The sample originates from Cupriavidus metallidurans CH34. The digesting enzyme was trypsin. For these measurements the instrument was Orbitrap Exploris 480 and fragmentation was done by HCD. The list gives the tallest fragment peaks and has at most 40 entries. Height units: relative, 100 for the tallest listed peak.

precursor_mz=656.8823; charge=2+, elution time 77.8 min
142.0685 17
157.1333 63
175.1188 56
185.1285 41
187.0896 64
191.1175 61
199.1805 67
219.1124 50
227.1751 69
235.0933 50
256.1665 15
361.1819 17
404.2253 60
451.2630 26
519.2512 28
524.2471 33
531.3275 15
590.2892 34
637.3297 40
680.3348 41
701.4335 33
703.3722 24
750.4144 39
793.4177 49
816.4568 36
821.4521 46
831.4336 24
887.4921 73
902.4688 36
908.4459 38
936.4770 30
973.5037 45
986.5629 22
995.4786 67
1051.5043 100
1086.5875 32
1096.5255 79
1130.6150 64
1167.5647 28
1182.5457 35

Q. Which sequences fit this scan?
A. LIIAAQLAN[+0.9840]GTAR, 99%

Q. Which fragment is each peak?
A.
ion	m/z
y1+	175.1188
a2+	199.1805
b2+	227.1751
internal IAA	256.1665
y4+	404.2253
y5+	519.2512
y6+	590.2892
y7+	703.3722
y8+	831.4336
y9+	902.4688
y10+	973.5037
y11+	1086.5875

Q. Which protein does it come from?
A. 2-hydroxychromene-2-carboxylate isomerase (Rmet_2968, Q1LJ35), residues 96 to 108.

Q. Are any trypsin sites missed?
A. No missed sites.

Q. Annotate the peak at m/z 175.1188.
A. Ion: y1+. m/z: 175.1188. Corresponds to the last residue (R), charge 1+.